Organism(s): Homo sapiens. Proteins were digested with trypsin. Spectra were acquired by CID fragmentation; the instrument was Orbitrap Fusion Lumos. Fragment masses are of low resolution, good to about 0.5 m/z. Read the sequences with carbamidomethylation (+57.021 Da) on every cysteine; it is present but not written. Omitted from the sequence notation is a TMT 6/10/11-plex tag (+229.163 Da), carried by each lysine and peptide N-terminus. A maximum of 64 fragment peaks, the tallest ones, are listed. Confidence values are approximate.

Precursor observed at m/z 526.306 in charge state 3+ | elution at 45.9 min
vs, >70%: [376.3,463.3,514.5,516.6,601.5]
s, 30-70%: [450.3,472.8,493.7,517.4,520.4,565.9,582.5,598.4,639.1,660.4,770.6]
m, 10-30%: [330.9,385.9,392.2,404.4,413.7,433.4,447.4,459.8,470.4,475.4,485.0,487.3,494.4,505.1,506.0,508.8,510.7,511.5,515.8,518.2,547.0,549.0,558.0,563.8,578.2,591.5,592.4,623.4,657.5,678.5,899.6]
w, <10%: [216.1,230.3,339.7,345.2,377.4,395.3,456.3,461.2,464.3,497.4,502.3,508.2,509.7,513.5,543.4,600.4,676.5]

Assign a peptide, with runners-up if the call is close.
ENLAIESQSK
Estimated confidence: firm, 98%
Other candidates: -

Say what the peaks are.
339.7: y4++; 376.3: y1; 377.4: y1 M+1; 385.9: b5++; 404.4: y5++; 450.3: b6++; 461.2: y6++; 463.3: y2; 464.3: y2 M+1; 485.0: b7-H2O++; 493.7: b7++; 520.4: precursor-H2O+++; 549.0: b8-H2O++; 558.0: b8++; 591.5: y3; 592.4: b9-H2O++; 601.5: b9++; 657.5: b4; 678.5: y4; 770.6: b5; 899.6: b6

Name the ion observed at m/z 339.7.
The identity of the m/z 339.7 peak is y4++: the last 4 residues (SQSK), charge 2+.

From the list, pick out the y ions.
y1, y2, y3, y4, y5 and y6.